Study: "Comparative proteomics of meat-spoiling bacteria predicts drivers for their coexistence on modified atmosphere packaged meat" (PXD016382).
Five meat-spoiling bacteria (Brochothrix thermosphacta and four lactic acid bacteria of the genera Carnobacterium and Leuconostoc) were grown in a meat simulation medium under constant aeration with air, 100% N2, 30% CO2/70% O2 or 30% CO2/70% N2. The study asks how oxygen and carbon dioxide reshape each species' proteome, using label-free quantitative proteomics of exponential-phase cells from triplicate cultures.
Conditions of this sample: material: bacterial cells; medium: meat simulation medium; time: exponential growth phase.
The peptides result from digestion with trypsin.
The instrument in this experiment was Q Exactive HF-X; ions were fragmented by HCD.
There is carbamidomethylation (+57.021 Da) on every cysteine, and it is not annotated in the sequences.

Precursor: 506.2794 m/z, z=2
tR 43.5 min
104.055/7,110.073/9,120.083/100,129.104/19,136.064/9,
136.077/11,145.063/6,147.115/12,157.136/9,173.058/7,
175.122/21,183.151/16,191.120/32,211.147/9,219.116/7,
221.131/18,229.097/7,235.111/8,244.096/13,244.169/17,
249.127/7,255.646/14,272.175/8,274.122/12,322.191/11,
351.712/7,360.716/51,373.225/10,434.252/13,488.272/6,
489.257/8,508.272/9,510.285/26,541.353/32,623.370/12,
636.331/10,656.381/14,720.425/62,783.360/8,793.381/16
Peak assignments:
imm H: 110.073
imm F: 120.083
b1: 145.063
y1: 175.122
internal PI-CO: 183.151
internal PI: 211.147
y4^2+: 255.646
y2: 272.175
b2-H2O: 274.122
y6-H2O^2+: 351.712
y6^2+: 360.716
y3: 373.225
y7^2+: 434.252
y4: 510.285
y5: 623.370
y6: 720.425
Plausible peptides:
#1 (carb)-TFPIHTPR | 90%
Molecular formula: C46H70N14O12 | Share of listed intensity explained: 56% | Bonds covered: 7 of 7 | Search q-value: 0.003 | Protein: Large ribosomal subunit protein bL19 (rplS, A0AAW9K6U5) | Observed mass: 1010.544 Da | Order not fixed by the main ion series: none